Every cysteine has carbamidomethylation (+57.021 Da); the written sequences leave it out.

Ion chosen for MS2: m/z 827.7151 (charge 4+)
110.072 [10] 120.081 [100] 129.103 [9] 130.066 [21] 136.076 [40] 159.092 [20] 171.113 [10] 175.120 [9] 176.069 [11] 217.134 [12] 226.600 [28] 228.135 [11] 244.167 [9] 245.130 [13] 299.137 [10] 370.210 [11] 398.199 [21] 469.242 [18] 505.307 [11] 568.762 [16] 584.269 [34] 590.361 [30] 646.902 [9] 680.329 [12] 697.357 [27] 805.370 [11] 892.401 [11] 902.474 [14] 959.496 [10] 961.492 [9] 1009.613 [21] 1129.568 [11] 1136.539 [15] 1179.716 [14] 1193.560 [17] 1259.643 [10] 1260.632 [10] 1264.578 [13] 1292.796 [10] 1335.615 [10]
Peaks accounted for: 175.120 is y1 +R; 805.370 is y8; 892.401 is y9 +S; 568.762 is y11^2+ +PF; 1264.578 is y13 +AG; 1335.615 is y14 +A; 1009.613 is b11; 505.307 is b11^2+; 1179.716 is b13 +IG; 590.361 is b13^2+; 1292.796 is b14 +L; 646.902 is b14^2+; 171.113 is int LG; 217.134 is int PF-28; 228.135 is int NI; 245.130 is int PF; 120.081 is Imm-F
Peptide call: KGSLGTIAPLAIGLIVGANILAAGPFSGGSM(+15.99)NPAR - 0.90
PTMs: oxidation on M31
Calculated mass: 3306.8122 Da
Share of listed intensity explained: 45%
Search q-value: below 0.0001
Precursor neutral mass: 3306.831 Da
Residues whose order the peaks leave open: K1-A11, I12-G13, I15-L21, A23-G24, P25-F26, G28-A34

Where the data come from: The analysed material came from Arabidopsis thaliana. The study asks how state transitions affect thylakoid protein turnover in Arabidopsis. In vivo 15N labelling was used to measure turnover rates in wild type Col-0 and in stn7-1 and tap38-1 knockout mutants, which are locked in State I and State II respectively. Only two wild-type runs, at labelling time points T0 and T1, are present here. Proteins were cut into peptides with trypsin. Recorded with HCD fragmentation (instrument: Orbitrap Exploris 240).